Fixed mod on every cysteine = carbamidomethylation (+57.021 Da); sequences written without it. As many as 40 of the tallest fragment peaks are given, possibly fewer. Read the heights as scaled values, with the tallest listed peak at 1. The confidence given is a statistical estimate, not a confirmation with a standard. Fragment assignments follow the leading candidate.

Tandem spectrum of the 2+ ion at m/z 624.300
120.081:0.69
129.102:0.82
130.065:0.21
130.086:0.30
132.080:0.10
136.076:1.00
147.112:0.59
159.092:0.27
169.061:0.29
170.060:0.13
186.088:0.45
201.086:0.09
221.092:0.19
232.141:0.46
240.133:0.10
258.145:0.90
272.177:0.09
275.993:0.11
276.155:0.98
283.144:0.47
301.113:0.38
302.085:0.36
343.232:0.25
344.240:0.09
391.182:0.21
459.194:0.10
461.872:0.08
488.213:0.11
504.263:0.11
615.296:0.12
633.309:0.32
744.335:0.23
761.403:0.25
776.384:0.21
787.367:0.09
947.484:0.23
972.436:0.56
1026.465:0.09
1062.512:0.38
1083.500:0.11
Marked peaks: {"147.11": "y1", "276.16": "y2", "391.18": "y3", "504.26": "y4", "633.31": "y5", "761.40": "y6", "947.48": "y7", "1062.51": "y8", "186.09": "b2", "301.11": "b3", "615.30": "b5", "744.34": "b6", "972.44": "b8", "129.10": "y1-H2O", "130.09": "y1-NH3", "258.15": "y2-H2O", "169.06": "b2-NH3", "159.09": "imm. W"}
Best candidate: GQDWKEIDEK
ID confidence: 0.99
Alternatives: -
Bond coverage: 8 of 9; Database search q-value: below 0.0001; Precursor neutral mass: 1246.585 Da; Order not shown by the fragments: G1-Q2

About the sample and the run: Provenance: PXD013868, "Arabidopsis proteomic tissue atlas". The sample comes from Arabidopsis thaliana. Experimental condition: strain: Columbia-0; genotype: wild type. Digestion: trypsin. Run on Q Exactive HF, fragmented with HCD.